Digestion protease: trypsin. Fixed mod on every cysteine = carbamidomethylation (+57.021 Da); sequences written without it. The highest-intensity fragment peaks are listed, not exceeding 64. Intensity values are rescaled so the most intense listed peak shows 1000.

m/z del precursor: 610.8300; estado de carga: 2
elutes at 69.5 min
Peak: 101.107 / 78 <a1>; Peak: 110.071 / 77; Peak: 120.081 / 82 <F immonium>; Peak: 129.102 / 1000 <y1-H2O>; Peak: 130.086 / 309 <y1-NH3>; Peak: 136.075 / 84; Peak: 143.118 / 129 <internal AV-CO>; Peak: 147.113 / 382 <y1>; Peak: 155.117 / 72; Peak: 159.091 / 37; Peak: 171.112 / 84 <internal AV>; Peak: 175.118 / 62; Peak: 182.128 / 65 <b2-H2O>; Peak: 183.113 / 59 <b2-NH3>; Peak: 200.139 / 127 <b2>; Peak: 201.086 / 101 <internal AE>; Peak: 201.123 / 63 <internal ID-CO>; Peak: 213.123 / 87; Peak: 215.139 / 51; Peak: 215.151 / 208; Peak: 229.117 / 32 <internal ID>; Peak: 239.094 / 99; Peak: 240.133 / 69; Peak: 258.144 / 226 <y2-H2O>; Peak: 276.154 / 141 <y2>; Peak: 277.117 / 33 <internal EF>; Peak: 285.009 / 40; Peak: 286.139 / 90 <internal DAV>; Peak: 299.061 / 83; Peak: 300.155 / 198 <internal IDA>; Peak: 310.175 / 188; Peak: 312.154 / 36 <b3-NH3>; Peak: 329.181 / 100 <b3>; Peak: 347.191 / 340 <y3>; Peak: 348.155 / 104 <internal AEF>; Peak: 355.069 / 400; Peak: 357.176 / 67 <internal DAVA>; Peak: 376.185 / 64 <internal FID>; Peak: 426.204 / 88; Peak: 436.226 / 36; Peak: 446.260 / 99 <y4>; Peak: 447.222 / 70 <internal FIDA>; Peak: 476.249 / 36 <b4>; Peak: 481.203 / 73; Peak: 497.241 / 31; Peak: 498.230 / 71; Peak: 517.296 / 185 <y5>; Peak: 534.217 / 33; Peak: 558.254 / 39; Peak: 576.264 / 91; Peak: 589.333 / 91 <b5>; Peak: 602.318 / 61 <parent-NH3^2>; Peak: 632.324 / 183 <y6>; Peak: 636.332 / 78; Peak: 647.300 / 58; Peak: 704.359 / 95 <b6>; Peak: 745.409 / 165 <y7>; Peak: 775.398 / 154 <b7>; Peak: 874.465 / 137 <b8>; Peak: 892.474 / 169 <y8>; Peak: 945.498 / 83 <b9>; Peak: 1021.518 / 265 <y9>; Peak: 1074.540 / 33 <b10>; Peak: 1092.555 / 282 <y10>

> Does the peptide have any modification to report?
The answer is no.

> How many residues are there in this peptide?
Its length is 11 residues.

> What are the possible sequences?
KAEFIDAVAEK (high, 99%)

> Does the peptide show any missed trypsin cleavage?
The enzyme failed to cut after K1, giving a count of 1.

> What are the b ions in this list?
b2, b3, b4, b5, b6, b7, b8, b9 and b10.